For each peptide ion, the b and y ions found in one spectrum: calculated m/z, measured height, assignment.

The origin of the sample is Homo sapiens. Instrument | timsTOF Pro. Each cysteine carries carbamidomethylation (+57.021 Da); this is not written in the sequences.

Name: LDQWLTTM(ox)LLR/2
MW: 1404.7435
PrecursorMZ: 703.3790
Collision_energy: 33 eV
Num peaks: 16
229.12 24 b2
288.20 19 y2
357.18 100 b3
401.29 22 y3
543.26 65 b4
548.32 36 y4
649.37 54 y5
656.34 14 b5
750.42 77 y6
757.39 15 b6
858.44 14 b7
863.50 24 y7
1005.47 5 b8
1049.58 17 y8
1177.64 9 y9
1292.67 26 y10

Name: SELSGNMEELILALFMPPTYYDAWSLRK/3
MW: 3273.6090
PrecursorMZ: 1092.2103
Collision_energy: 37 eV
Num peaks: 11
217.08 68 b2
330.17 66 b3
417.20 39 b4
474.22 89 b5
748.88 89 y12²⁺
875.47 55 y7
944.48 71 y15²⁺
1090.47 17 b10
1093.08 100 y18²⁺
1149.62 24 y19²⁺
1647.83 27 b15

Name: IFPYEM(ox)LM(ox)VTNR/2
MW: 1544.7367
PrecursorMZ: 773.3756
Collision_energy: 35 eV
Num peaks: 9
390.21 100 y3
489.28 24 y4
636.31 57 y5
749.40 22 y6
896.43 55 y7
910.44 38 b7
1025.48 18 y8
1057.47 60 b8
1188.54 13 y9

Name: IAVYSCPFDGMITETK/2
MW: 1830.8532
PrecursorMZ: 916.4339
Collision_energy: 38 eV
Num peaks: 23
248.16 36 y2
284.20 86 b3
377.20 80 y3
447.26 29 b4
478.25 94 y4
534.29 53 b5
591.33 31 y5
694.32 74 b6
722.38 19 y6
779.40 52 y7
791.38 20 b7
894.42 7 y8
938.44 36 b8
1041.49 19 y9
1053.47 22 b9
1110.49 28 b10
1138.54 100 y10
1241.53 28 b11
1298.58 35 y11
1354.62 17 b12
1385.61 13 y12
1548.67 7 y13
1584.71 3 b14

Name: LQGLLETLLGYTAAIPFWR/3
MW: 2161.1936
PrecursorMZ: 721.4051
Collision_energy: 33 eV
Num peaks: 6
242.15 52 b2
605.32 57 y4
654.38 67 b6
789.44 14 y6
961.53 45 y8
1181.61 100 y10